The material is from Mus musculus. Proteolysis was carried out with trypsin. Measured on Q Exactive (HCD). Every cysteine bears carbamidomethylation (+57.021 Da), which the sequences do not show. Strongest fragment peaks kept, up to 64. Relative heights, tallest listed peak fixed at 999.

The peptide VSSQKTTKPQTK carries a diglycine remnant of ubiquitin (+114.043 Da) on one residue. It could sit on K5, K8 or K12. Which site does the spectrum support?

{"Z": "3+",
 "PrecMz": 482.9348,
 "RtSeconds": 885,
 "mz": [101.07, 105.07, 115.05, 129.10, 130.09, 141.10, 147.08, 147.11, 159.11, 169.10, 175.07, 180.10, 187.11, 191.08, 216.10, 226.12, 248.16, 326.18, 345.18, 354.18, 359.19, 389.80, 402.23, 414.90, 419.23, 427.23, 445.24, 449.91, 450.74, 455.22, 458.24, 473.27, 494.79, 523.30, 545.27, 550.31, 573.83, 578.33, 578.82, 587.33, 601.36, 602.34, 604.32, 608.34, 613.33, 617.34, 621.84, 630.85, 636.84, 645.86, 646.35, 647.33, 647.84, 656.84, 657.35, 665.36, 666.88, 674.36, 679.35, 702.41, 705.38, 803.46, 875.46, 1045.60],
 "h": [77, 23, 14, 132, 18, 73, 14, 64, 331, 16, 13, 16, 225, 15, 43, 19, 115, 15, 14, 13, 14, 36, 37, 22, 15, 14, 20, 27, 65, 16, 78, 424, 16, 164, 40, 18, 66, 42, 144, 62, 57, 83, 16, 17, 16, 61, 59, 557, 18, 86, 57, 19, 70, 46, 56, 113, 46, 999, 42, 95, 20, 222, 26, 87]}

A modification at K5 accounts for y5 at 601.36, y6 at 702.41 and y7 at 803.46, whereas one at K8 does not. y2 at 248.16, y4 at 473.27 and y7 at 803.46 can be explained by K5 but not by K12. Modification site K5, peptide VSSQK[GG]TTKPQTK.

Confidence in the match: 0.99
Ions assigned: imm Q 101.07, y1-18 129.10, y1-17 130.09, internal SS-28 147.08, y1 147.11, a2 159.11, b2-18 169.10, internal SS 175.07, y3-17^2 180.10, b2 187.11, internal SQ 216.10, internal PQ 226.12, y2 248.16, y3-17 359.19, y7^2 402.23, internal K[GG]TT-18 427.23, internal K[GG]TT 445.24, y11^3 449.91, internal SQK[GG] 458.24, y4 473.27, y8^2 523.30, internal SSQK[GG] 545.27, y9-18^2 578.33, y9-17^2 578.82, y9^2 587.33, y5 601.36, y10-18^2 621.84, y10^2 630.85, y11-18^2 665.36, y11^2 674.36, y6 702.41, y7 803.46, y8 1045.60